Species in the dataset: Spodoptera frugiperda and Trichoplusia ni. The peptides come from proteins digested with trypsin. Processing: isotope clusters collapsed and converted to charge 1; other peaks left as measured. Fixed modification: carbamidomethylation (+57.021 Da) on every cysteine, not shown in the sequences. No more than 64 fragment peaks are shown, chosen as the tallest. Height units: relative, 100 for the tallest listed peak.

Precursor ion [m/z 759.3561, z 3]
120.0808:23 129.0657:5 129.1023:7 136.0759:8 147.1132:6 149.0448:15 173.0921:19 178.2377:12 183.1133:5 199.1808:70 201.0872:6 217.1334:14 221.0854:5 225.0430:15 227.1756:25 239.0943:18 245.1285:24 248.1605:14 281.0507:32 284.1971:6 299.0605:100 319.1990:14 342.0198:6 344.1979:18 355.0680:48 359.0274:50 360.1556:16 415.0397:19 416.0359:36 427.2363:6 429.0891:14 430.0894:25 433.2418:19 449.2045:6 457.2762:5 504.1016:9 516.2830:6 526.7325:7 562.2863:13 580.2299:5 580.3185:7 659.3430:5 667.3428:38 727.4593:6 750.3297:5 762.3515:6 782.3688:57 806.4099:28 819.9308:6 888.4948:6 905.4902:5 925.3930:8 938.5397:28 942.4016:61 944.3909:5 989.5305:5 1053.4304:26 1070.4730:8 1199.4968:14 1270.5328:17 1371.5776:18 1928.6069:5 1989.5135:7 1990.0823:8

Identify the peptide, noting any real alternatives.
{"IIGYDPFVTAEQCN[+0.9840]SFNATK": "very high"}

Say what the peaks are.
199.1808 a(2) | 942.4016 y(8) | 782.3688 y(7) | 667.3428 y(6) | 806.4099 b(7) | 1053.4304 y(9)-NH3 | 227.1756 b(2) | 245.1285 internal PF | 120.0808 imm F | 173.0921 internal TA | 433.2418 y(4) | 1371.5776 y(12) | 344.1979 internal PFV | 1270.5328 y(11) | 360.1556 internal DPF | 217.1334 internal PF-CO | 1199.4968 y(10) | 319.1990 y(3) | 248.1605 y(2) | 562.2863 b(5) | 136.0759 imm Y | 1070.4730 y(9) | 129.1023 y(1)-H2O | 580.3185 y(5) | 526.7325 y(9)-H2O^2 | 147.1132 y(1) | 201.0872 internal AE | 449.2045 internal IGYD | 284.1971 b(3) | 516.2830 internal PFVTA | 905.4902 b(8) | 659.3430 b(6)

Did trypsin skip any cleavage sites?
Count: 0.